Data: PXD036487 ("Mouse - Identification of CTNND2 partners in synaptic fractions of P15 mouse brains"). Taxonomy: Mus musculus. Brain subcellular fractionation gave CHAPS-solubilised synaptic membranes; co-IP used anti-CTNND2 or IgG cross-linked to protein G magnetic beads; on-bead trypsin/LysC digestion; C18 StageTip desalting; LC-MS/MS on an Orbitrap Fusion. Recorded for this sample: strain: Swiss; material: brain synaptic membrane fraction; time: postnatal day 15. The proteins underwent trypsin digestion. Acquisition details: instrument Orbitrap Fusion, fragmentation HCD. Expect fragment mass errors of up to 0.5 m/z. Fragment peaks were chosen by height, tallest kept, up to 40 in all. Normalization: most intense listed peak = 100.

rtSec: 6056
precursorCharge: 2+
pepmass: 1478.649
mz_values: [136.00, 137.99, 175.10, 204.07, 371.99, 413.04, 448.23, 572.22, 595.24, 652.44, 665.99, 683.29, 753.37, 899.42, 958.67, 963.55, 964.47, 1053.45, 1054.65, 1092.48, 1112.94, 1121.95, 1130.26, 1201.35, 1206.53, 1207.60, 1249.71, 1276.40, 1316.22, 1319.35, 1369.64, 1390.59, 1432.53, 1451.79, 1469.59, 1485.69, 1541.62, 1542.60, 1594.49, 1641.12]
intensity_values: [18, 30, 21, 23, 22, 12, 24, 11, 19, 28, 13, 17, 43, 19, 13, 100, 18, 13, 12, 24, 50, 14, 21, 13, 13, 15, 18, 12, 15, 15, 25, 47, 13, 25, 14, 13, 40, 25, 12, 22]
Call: YMYNQESVDWVGDYNEPLTGFSWR
Reliability: 99%
PTMs: none
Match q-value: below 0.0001
Source protein: Atlastin-1 (Atl1, Q8BH66)
Organism: Mus musculus
Fragment annotation:
y1: 175.10
y3: 448.23
b4: 572.22
y4: 595.24
y5: 652.44
b5-NH3: 683.29
y6: 753.37
b7-NH3: 899.42
y8: 963.55
y8 isotope: 964.47
y9: 1092.48
b9: 1130.26
y10: 1206.53
b10: 1316.22
y11: 1369.64
prec-H2O^2+: 1469.59
y13: 1541.62
y13 isotope: 1542.60